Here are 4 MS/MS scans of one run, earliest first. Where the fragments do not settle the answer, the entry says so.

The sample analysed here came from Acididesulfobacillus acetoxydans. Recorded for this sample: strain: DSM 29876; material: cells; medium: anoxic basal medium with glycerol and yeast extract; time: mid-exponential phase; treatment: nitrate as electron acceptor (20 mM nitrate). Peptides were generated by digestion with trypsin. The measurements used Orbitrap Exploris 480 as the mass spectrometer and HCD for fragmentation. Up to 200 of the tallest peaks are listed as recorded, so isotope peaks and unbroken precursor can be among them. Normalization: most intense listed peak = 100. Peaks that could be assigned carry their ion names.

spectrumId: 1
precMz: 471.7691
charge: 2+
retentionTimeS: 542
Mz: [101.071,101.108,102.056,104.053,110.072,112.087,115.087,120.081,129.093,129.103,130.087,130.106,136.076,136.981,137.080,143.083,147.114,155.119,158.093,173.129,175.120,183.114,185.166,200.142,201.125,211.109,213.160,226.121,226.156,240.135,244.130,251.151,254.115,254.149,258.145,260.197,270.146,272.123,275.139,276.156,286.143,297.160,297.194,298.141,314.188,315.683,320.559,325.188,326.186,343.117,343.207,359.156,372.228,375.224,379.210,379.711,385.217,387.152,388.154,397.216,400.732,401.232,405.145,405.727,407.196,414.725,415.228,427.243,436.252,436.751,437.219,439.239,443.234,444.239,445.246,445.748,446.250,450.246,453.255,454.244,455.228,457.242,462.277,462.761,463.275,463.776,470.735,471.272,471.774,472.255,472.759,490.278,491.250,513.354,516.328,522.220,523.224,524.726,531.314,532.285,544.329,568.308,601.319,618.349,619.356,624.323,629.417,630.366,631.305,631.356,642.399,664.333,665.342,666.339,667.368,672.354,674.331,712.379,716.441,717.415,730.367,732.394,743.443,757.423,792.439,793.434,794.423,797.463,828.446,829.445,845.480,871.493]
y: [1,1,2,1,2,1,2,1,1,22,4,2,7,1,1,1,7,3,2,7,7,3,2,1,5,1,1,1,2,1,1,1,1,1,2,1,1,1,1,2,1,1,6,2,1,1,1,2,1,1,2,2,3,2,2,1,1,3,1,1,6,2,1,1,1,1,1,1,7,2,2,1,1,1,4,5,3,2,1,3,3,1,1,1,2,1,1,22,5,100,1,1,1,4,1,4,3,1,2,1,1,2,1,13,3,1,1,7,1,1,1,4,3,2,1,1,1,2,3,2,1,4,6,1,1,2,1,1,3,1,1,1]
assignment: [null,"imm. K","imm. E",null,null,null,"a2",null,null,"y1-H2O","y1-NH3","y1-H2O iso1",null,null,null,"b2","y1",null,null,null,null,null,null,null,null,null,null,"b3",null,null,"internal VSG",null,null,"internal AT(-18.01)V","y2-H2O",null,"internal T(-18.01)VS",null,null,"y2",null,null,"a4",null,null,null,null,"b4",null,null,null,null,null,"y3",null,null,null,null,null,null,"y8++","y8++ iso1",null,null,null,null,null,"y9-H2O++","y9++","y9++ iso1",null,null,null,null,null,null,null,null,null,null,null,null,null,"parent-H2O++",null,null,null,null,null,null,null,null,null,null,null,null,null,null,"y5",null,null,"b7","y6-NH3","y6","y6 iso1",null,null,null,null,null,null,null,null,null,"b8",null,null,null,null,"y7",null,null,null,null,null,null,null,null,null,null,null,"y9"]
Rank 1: AAT(-18.01)VSGVVEK [high]
Mods: dehydration on T3
Formula: C41H71N11O14
Monoisotopic mass: 941.5182 Da

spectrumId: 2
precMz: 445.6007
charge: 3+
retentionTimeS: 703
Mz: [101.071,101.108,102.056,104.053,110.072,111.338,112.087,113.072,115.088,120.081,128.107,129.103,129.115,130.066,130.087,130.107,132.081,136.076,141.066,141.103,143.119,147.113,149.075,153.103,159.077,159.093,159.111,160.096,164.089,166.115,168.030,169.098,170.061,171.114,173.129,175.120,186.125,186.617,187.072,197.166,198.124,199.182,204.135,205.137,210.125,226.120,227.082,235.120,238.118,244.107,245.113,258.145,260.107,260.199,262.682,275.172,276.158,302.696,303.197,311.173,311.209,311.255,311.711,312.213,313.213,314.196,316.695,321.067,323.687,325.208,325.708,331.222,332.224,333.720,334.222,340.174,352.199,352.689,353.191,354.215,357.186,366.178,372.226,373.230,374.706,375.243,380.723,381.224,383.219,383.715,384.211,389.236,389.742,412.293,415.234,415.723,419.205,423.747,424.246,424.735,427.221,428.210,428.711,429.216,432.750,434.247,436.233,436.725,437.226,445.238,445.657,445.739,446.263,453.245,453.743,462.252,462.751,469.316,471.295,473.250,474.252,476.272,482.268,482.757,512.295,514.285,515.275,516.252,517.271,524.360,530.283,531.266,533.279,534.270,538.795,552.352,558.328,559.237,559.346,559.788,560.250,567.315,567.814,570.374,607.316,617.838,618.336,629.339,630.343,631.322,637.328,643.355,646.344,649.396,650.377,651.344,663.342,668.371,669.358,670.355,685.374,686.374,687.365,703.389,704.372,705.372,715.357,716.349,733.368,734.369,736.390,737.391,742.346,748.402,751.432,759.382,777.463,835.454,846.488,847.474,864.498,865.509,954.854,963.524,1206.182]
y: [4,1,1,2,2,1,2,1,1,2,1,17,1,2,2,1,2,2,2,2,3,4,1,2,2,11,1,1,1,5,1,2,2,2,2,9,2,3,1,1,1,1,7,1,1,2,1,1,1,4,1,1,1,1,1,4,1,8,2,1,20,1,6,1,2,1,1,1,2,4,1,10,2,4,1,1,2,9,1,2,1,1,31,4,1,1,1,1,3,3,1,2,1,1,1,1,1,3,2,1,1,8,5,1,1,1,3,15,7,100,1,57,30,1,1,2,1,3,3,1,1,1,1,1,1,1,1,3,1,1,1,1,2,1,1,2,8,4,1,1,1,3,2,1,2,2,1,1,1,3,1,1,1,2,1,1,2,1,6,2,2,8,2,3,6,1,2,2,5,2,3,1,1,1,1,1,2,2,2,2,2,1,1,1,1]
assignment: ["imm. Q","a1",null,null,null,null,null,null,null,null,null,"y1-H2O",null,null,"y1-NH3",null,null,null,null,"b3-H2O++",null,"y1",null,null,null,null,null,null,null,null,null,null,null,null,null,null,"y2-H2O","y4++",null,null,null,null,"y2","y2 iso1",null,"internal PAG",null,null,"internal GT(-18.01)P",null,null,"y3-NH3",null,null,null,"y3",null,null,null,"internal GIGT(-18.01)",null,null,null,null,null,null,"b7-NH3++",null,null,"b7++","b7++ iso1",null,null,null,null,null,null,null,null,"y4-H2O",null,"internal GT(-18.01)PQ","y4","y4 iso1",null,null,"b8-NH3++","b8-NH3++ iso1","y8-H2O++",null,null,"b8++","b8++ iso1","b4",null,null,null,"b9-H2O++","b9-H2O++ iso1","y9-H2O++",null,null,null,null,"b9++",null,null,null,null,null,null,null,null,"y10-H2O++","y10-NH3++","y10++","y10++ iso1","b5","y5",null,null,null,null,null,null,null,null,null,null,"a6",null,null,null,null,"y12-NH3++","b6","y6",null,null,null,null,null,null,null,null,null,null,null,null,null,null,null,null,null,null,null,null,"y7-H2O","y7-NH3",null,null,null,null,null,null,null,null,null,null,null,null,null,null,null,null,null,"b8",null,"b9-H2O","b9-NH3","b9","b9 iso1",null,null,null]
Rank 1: KIGIGT(-18.01)PQSVPAGK [moderate]

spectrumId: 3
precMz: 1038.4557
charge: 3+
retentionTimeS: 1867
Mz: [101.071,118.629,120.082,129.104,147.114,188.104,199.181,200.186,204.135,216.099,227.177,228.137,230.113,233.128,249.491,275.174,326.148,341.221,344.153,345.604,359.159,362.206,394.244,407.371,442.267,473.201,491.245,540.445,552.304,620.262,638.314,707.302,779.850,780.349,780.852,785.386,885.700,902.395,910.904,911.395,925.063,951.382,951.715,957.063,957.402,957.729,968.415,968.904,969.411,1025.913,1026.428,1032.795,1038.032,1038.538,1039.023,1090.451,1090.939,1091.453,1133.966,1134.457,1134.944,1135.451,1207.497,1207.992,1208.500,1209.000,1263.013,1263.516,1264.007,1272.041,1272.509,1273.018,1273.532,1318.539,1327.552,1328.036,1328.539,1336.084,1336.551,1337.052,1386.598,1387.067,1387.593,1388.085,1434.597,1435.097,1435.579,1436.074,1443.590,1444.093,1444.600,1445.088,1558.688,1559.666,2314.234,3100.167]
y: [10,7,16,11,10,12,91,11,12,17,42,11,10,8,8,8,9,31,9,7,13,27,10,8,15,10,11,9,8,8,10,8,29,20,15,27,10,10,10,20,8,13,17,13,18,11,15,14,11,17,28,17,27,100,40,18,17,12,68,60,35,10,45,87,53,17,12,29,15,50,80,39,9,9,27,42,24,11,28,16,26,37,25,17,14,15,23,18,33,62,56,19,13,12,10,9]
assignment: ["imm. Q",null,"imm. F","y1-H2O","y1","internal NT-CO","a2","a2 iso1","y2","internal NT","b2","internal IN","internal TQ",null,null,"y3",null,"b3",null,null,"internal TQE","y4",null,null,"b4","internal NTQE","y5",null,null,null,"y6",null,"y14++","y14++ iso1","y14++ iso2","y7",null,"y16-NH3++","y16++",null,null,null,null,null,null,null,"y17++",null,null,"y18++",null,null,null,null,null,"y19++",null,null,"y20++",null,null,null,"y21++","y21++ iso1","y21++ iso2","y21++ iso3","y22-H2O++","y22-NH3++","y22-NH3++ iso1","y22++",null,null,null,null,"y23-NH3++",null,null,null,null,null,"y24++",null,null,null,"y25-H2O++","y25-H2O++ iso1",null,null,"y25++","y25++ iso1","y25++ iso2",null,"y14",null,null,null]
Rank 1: IINTQEFSEDDFDGDDRNTDFFESAGK via the M+1 peak [high] or IINTQ(+0.98)EFSEDDFDGDDRNTDFFESAGK [very low]
Mods: none
Formula: C133H190N34O53
Monoisotopic mass: 3111.3217 Da

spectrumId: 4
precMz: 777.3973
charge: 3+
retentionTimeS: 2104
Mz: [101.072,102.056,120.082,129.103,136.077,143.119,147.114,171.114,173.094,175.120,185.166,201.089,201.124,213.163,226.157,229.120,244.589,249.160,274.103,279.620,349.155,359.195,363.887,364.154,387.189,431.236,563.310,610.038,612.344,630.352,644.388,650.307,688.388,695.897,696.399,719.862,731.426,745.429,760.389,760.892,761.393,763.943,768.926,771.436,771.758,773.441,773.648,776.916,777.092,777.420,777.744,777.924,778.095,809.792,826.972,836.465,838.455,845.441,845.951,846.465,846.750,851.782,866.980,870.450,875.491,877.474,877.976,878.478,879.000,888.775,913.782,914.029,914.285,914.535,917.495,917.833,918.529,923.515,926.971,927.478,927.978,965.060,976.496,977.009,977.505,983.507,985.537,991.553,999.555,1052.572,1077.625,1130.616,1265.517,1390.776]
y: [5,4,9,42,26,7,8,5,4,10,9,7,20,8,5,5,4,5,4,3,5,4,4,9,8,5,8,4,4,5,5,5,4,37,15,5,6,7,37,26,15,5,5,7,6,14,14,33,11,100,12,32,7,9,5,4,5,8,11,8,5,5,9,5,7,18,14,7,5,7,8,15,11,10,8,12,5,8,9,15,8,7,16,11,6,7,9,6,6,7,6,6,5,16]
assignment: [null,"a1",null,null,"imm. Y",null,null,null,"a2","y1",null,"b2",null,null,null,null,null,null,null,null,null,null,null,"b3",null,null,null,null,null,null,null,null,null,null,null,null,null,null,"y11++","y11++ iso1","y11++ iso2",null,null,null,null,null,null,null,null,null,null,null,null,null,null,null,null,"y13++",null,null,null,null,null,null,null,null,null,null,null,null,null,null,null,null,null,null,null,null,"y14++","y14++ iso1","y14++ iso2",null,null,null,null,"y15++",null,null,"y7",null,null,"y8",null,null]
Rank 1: EAYIYGLPYEMYEKYKIR via the M+1 peak [high]
Mods: none
Formula: C111H161N23O30S
Monoisotopic mass: 2328.1500 Da